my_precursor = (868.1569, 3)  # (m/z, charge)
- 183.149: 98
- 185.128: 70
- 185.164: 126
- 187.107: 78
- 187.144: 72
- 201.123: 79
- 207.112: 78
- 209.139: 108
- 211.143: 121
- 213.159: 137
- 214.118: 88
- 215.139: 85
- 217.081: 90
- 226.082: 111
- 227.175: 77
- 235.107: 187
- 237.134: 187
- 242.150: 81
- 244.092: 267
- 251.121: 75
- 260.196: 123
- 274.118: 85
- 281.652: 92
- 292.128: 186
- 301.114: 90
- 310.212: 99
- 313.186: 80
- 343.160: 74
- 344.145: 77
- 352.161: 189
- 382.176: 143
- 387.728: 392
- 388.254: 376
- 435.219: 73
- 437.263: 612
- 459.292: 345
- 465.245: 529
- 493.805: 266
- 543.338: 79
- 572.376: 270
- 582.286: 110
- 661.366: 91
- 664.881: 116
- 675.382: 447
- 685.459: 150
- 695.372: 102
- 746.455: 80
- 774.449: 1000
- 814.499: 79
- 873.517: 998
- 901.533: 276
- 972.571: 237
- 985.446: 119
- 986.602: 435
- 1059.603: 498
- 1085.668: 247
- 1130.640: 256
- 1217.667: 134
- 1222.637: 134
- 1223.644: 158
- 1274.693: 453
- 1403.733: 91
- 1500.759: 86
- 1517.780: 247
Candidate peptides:
- HVDIPLVVLVNEGSASASEILAGAIK - 99%
Elemental formula: C116H196N30O37 | Monoisotopic mass: 2601.4378 Da | Error: +4.3 ppm | Matched intensity: 85% | Backbone bonds with an ion: 22 of 25 | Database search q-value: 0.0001 | Taxon: Tepidimicrobium xylanilyticum | Precursor neutral mass: 2601.449 Da | Order taken from the database: H1-V2, G23-A24, I25-K26
Fragment ions:
- 183.149: 98 int(IP-28)
- 185.128: 70 int(LA)
- 185.164: 126 int(LV-28)
- 187.107: 78 n/a
- 187.144: 72 n/a
- 201.123: 79 n/a
- 207.112: 78 n/a
- 209.139: 108 a2
- 211.143: 121 int(IP)
- 213.159: 137 int(LV)
- 214.118: 88 int(VN)
- 215.139: 85 n/a
- 217.081: 90 int(SE)
- 226.082: 111 int(NE-18)
- 227.175: 77 int(IL)
- 235.107: 187 n/a
- 237.134: 187 b2
- 242.150: 81 int(LAG)
- 244.092: 267 int(NE)
- 251.121: 75 n/a
- 260.196: 123 y2
- 274.118: 85 n/a
- 281.652: 92 b5(2+)
- 292.128: 186 n/a
- 301.114: 90 int(NEG)
- 310.212: 99 int(PLV)
- 313.186: 80 int(LAGA)
- 343.160: 74 int(VNE)
- 344.145: 77 n/a
- 352.161: 189 b3
- 382.176: 143 n/a
- 387.728: 392 b7(2+)
- 388.254: 376 y4
- 435.219: 73 n/a
- 437.263: 612 b8(2+)
- 459.292: 345 y5
- 465.245: 529 b4
- 493.805: 266 b9(2+)
- 543.338: 79 b10(2+)
- 572.376: 270 y6
- 582.286: 110 n/a
- 661.366: 91 n/a
- 664.881: 116 b12(2+)
- 675.382: 447 b6
- 685.459: 150 y7
- 695.372: 102 n/a
- 746.455: 80 a7
- 774.449: 1000 b7
- 814.499: 79 y8
- 873.517: 998 b8
- 901.533: 276 y9
- 972.571: 237 y10
- 985.446: 119 n/a
- 986.602: 435 b9
- 1059.603: 498 y11
- 1085.668: 247 b10
- 1130.640: 256 y12
- 1217.667: 134 y13
- 1222.637: 134 n/a
- 1223.644: 158 n/a
- 1274.693: 453 y14
- 1403.733: 91 y15
- 1500.759: 86 y16-17
- 1517.780: 247 y16

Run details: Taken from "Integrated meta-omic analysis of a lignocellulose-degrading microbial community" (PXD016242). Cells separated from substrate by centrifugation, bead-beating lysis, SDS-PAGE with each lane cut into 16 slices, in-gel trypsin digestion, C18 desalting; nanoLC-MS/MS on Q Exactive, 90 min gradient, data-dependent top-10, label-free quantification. Sample details: organism: SEM1b microbial consortium (Ruminiclostridium thermocellum, Coprothermobacter proteolyticus, Methanothermobacter thermautotrophicus and others); material: cells from culture; medium: spruce cellulose medium; time: 18 h. Protein digestion was performed with trypsin. Instrument = Q Exactive; fragmentation = HCD.